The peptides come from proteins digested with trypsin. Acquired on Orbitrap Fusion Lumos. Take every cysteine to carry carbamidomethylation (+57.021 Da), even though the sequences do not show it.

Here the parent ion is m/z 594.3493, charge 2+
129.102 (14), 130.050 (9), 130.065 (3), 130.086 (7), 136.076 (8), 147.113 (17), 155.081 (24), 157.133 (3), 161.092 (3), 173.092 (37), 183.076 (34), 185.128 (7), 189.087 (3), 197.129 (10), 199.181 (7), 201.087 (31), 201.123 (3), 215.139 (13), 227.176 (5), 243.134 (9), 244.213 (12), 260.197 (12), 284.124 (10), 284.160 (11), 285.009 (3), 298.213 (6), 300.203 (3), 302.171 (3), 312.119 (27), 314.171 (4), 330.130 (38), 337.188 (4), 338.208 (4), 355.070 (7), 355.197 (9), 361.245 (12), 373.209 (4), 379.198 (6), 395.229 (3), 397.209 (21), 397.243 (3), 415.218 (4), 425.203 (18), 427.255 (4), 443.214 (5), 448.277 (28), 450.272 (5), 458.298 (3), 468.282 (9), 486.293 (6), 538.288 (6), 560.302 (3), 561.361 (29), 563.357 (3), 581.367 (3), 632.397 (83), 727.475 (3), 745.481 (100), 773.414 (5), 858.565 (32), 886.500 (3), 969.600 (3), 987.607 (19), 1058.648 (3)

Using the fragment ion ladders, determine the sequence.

The precursor's neutral mass is 1186.684 Da, given m/z 594.3493 and charge 2+.

Series: y; read from: C-terminus; start: water plus a proton (19.018):
y1 147.113: +128.095 = K
y2 260.197: +113.084 = L/I
y3 361.245: +101.048 = T
y4 448.277: +87.032 = S
y5 561.361: +113.084 = L/I
y6 632.397: +71.036 = A
y7 745.481: +113.084 = L/I
y8 858.565: +113.084 = L/I
y9 987.607: +129.042 = E
y10 1058.648: +71.041 = A
From: last y ion; to: whole peptide (MH+); difference: 129.04 = E

The b series goes from the N-terminus, and its starting value is a proton (1.007):
b2 201.087: +200.080 = perhaps A + E (order unknown)
b3 330.130: +129.043 = E
b4 443.214: +113.084 = L/I

The matching sequence is EAEILALSTLK, which has a calculated mass of 1186.681 Da. These steps cannot tell L from I.

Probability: 99%
Assigned peaks: 745.481: y7 | 632.397: y6 | 330.130: b3 | 173.092: a2 | 183.076: b2-H2O | 858.565: y8 | 201.087: b2 | 561.361: y5 | 448.277: y4 | 312.119: b3-H2O | 987.607: y9 | 425.203: b4-H2O | 147.113: y1 | 129.102: y1-H2O | 215.139: int. TL | 361.245: y3 | 260.197: y2 | 284.160: int. LST-H2O | 197.129: int. TL-H2O | 243.134: int. EI | 199.181: int. IL-CO | 130.086: y1-NH3 | 185.128: int. LA | 298.213: int. ILA | 538.288: b5-H2O | 443.214: b4 | 227.176: int. IL | 415.218: a4 | 314.171: int. AEI | 373.209: int. ALST | 427.255: int. AEIL | 302.171: int. LST | 201.123: int. LS | 969.600: y9-H2O | 189.087: int. ST | 1058.648: y10 | 157.133: int. LA-CO | 727.475: y7-H2O | 161.092: int. ST-CO